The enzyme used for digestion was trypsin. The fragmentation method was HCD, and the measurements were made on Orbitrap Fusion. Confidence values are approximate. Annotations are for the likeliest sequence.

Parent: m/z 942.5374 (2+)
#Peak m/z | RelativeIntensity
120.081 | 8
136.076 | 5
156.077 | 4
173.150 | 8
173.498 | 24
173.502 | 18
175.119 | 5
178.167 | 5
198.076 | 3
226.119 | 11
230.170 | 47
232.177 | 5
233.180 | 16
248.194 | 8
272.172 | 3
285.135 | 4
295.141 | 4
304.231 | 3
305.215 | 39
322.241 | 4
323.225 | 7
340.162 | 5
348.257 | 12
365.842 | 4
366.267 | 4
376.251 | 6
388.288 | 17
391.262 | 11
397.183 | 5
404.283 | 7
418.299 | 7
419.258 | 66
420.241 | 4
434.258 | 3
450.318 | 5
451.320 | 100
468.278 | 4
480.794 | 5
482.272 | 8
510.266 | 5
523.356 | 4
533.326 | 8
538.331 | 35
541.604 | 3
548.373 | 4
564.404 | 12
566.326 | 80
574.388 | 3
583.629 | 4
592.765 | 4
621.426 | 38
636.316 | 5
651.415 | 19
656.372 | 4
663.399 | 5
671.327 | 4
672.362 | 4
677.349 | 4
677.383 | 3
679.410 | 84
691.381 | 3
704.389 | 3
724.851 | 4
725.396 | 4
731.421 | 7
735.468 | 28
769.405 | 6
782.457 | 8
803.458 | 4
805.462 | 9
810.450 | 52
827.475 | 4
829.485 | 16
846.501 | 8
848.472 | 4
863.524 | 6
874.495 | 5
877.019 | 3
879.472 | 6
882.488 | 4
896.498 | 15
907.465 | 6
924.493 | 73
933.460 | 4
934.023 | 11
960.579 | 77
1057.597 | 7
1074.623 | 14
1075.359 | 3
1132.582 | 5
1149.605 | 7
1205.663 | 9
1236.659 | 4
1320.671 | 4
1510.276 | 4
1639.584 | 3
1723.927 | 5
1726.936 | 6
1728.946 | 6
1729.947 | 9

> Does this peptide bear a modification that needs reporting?
Yes - a TMTpro tag on the N-terminus and a TMTpro tag on K11.

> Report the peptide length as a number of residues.
11 residues in total.

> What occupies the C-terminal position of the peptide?
Lysine (K)

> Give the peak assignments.
120.081: Imm-F | 226.119: internal PQ | 305.215: whole tag | 340.162: internal NPQ | 391.262: a1 | 397.183: internal PQNG | 419.258: b1 | 451.320: y1 | 480.794: y6 2+ | 510.266: internal PQNGL | 538.331: a2 | 564.404: y2 | 566.326: b2 | 621.426: y3 | 651.415: a3 | 679.410: b3 | 735.468: y4 | 782.457: a4 | 810.450: b4 | 846.501: y5-NH3 | 863.524: y5 | 896.498: a5 | 907.465: b5-NH3 | 924.493: b5 | 934.023: precursor-NH3 2+ | 960.579: y6 | 1057.597: y7-NH3 | 1074.623: y7 | 1132.582: b7-NH3 | 1149.605: b7 | 1205.663: y8 | 1320.671: b9

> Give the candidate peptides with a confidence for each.
(tmtpro)-NFLMNPQNGLK(tmtpro) 99%

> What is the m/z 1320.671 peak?
For m/z 1320.671, the assignment is b9: the first 9 residues (NFLMNPQNG), charge 1+.

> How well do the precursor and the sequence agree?
The error is +1.0 ppm relative to the theoretical m/z of 942.5365.

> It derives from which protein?
Ubiquitin-like domain-containing CTD phosphatase 1 (Ublcp1, Q5FWT7), residues 257 to 267.

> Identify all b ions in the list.
b1, b2, b3, b4, b5, b7 and b9.